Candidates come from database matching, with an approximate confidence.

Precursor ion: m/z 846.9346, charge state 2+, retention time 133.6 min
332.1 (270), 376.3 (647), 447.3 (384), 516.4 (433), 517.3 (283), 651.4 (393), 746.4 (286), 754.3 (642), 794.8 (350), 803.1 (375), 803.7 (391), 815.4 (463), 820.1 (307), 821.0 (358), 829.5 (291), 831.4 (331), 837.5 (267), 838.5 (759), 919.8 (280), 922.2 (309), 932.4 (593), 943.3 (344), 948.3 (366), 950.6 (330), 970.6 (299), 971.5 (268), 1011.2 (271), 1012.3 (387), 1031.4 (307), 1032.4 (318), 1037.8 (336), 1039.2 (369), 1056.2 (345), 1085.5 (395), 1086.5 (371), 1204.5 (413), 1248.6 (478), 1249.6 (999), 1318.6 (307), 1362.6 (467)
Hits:
- M(ox)LAIYDGFDGFAK(tmt) - good
Theoretical neutral mass: 1691.8432 Da; Precursor mass error: +6.8 ppm; Explained intensity: 18%; Precursor neutral mass: 1691.855 Da; Residues the ladder does not order: M1-A3, G7-D9, G10-F11
Fragment matches:
376.3 → y1
1248.6 → y9
1085.5 → y8
651.4 → y4
447.3 → y2
970.6 → y7
332.1 → b3

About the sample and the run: The sample under study is from Homo sapiens. Peptides were produced with trypsin as the protease. Precursors were fragmented using CID; instrument: Orbitrap Fusion. Fragment m/z values are accurate only to about 0.5.